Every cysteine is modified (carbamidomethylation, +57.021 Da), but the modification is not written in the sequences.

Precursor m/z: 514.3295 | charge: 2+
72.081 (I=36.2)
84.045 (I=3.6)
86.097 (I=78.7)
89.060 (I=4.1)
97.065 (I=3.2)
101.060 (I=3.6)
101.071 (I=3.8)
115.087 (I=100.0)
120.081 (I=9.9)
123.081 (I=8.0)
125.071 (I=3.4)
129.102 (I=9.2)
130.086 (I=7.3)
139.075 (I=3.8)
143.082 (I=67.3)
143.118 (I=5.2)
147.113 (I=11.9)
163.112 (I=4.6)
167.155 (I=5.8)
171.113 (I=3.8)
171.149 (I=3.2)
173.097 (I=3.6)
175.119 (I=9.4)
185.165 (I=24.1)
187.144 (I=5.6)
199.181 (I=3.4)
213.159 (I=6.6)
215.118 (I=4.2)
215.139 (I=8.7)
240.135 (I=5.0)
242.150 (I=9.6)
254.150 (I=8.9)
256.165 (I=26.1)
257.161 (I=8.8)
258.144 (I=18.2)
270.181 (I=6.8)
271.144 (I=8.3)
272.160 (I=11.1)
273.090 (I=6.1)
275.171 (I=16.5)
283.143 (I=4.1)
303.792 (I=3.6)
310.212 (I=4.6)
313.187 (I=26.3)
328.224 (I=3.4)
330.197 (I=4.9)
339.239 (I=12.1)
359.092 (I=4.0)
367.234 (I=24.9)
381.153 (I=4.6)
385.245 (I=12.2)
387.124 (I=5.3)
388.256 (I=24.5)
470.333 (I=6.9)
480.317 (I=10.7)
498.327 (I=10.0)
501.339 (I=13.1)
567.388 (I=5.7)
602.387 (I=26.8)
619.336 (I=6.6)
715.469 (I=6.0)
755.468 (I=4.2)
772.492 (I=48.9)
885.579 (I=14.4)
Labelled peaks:
mz,ion
115.09,a1
86.10,Imm-L/I
143.08,b1
772.49,y7
72.08,Imm-V
602.39,y5
313.19,b3
256.17,b2
388.26,y3
258.14,y2-NH3
275.17,y2
885.58,y8
501.34,y4
385.25,int(LGLT)
147.11,y1
272.16,int(GLT)
242.15,int(LQ)
129.10,y1-H2O
254.15,int(GLT-H2O)
257.16,y2-H2O
215.14,int(LT)
130.09,y1-NH3
715.47,y6
187.14,int(LT-CO)
143.12,int(LG-CO)
310.21,int(LTL-H2O)
755.47,y7-NH3
171.11,int(LG)
101.07,Imm-Q
84.05,Imm-Q-NH3
328.22,int(LTL)
Rank 1: (carb)-VLGLTLLQK [very likely, 85%]
Monoisotopic mass: 1026.6437 Da
Explained intensity: 73%
Source protein: Lactoylglutathione lyase (Glo1, Q9CPU0)
Position in protein: 52-60
Protein's organism: Mus musculus
Order not fixed by the main ion series: none

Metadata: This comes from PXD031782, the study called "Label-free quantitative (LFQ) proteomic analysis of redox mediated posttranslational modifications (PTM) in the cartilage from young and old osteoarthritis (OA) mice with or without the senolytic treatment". Derived from Mus musculus. Recorded for this sample: strain: C57BL/6; material: knee joint cartilage; health: osteoarthritis (anterior cruciate ligament transection). Proteolytic enzyme: trypsin. MS instrument: Q Exactive HF.